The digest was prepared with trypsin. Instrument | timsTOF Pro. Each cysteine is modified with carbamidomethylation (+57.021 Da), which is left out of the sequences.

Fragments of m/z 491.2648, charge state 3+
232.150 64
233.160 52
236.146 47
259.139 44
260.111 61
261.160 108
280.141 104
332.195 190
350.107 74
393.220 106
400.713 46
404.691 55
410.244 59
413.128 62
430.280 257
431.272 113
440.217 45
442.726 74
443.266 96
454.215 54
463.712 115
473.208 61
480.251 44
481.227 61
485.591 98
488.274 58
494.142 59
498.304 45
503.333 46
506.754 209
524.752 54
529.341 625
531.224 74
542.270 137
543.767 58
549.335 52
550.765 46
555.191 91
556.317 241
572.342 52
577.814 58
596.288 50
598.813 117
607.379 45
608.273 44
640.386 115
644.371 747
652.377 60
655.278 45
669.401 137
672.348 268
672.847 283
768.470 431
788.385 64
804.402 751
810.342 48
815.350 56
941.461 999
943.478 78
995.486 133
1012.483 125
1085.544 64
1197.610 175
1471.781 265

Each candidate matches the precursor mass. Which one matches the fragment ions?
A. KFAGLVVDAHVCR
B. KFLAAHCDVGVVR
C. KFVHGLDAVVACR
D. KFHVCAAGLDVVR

B, sequence KFLAAHCDVGVVR.

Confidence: 99%
Annotated peaks: internal FL 261.160 | internal AAH 280.141 | internal FLA 332.195 | y4 430.280 | b4-NH3 443.266 | b8-NH3²⁺ 463.712 | parent-NH3³⁺ 485.591 | y9²⁺ 506.754 | y5 529.341 | y10²⁺ 542.270 | y11²⁺ 598.813 | y6 644.371 | y12²⁺ 672.348 | y12²⁺ iso1 672.847 | y7 804.402 | y8 941.461 | parent 1471.781